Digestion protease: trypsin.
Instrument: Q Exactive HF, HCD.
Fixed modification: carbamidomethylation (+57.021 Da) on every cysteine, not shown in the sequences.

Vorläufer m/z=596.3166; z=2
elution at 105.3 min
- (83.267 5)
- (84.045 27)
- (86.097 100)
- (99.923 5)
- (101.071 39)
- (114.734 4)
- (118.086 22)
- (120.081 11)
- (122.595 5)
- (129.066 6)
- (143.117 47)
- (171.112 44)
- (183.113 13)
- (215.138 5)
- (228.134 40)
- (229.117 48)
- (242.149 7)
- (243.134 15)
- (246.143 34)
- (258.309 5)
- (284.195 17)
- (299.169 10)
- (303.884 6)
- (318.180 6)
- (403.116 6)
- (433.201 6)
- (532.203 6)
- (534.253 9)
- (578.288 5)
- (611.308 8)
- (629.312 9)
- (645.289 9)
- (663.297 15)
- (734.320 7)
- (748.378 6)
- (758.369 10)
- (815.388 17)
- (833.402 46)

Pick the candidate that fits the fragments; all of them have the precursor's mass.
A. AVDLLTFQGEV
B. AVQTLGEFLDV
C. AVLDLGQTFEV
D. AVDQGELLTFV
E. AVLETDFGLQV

The answer is AVLETDFGLQV, option E. In terms of matched b and y ions, the counts are 2 for A, 3 for B, 3 for C, 2 for D and 6 for E.

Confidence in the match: 0.99
Marked peaks: 118.086: y(1), 246.143: y(2), 171.112: b(2), 284.195: b(3), 629.312: b(6), 833.402: b(8), 228.134: y(2)-18, 229.117: y(2)-17, 611.308: b(6)-18, 758.369: b(7)-18, 815.388: b(8)-18, 143.117: a(2), 215.138: internal LE-28, 242.149: internal LQ, 243.134: internal LE, 299.169: internal GLQ, 318.180: internal FGL, 84.045: immonium E-18, 86.097: immonium L/I, 101.071: immonium Q, 120.081: immonium F